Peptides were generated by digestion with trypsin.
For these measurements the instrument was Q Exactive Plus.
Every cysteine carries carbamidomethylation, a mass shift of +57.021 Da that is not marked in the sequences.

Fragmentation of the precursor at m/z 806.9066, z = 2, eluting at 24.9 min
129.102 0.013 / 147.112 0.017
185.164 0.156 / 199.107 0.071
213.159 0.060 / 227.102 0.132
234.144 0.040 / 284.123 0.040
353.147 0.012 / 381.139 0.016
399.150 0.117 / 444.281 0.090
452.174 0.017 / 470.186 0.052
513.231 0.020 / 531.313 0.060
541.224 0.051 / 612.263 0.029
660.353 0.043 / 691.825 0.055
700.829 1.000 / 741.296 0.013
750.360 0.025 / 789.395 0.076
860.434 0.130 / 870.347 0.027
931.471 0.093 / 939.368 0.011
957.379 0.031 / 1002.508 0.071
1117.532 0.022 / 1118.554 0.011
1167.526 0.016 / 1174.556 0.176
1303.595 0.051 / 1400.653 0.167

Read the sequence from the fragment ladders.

Precursor m/z 806.9066, charge 2+, neutral mass 1611.799 Da.

y series, C-terminal end first, starting from the mass of water plus a proton (19.018):
y1 147.112: +128.094 = K
y2 234.144: +87.032 = S
y4 444.281: +210.137 = a gap (could be L/I + P, in either order)
y5 531.313: +87.032 = S
y6 660.353: +129.040 = E
y7 789.395: +129.042 = E
y8 860.434: +71.039 = A
y9 931.471: +71.037 = A
y10 1002.508: +71.037 = A
y11 1117.532: +115.024 = D
y12 1174.556: +57.024 = G
y13 1303.595: +129.039 = E
y14 1400.653: +97.058 = P
What is left from the last y ion to MH+: 212.15 = a gap (could be L/I + V, in either order)

These singly charged ions give only part of the sequence: [gap 212.15]PEGDAAAEES[gap 210.137]SK.

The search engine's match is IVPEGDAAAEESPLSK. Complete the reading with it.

Gap 212.15 -> IV (212.152)
Gap 210.137 -> PL (210.137)
The peptide's calculated mass is 1611.799 Da.

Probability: 0.99
Ions assigned: 700.829: y14++ | 1174.556: y12 | 1400.653: y14 | 185.164: a2 | 227.102: int PE | 860.434: y8 | 399.150: int PEGD | 931.471: y9 | 444.281: y4 | 789.395: y7 | 199.107: int PE-CO | 1002.508: y10 | 531.313: y5 | 213.159: b2 | 691.825: y14-H2O++ | 470.186: int PEGDA | 541.224: int PEGDAA | 1303.595: y13 | 660.353: y6 | 284.123: int PEG | 234.144: y2 | 750.360: y15++ | 1117.532: y11 | 147.112: y1 | 129.102: y1-H2O